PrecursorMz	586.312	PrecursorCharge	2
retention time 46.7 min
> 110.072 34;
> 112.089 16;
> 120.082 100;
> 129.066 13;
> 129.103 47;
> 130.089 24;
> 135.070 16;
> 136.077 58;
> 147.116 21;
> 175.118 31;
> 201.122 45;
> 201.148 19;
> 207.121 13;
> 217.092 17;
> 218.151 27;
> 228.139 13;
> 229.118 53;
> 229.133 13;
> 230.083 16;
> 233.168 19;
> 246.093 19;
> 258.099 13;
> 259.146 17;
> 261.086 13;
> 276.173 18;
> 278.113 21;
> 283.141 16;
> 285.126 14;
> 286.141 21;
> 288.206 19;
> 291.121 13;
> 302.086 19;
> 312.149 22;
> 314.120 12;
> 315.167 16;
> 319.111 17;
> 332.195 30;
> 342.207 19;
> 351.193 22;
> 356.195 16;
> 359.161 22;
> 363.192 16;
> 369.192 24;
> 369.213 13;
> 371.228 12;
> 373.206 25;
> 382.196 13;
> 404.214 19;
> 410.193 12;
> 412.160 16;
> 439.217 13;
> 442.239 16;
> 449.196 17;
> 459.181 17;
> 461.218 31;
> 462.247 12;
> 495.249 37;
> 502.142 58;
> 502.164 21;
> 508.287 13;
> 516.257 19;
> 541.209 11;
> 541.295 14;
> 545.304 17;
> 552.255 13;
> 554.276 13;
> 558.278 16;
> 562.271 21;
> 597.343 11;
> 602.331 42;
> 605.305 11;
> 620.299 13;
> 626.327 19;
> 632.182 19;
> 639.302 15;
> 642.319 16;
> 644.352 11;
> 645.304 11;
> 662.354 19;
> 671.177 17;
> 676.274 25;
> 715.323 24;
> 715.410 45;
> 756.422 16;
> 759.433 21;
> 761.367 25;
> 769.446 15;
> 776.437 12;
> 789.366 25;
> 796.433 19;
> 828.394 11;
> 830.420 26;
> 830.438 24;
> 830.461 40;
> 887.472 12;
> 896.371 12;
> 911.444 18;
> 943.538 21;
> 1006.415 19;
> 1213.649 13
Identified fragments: 175.12: y1 +R, 288.21: y2 +L, 545.30: y4 +QE, 602.33: y5 +G, 715.41: y6 +L, 830.44: y7 +D, 943.54: y8 +I, 229.12: b2 +EV, 342.21: b3 +I, 439.22: b4-H2O, 201.12: a2
Match: EVIDLGQELR, 0.90
Theoretical neutral mass: 1170.6245 Da | Bonds covered: 7 of 9 | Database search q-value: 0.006 | Protein match: Coiled-coil domain-containing protein 18 (Ccdc18, Q640L5) | Residues: 1129-1138 | Organism: Mus musculus | Measured neutral mass: 1170.609 Da

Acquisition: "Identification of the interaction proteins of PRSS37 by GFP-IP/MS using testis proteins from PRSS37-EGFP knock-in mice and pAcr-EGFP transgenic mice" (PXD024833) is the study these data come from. Organism(s): Mus musculus. Enzymatic digestion was performed using trypsin. Instrument | TripleTOF 5600.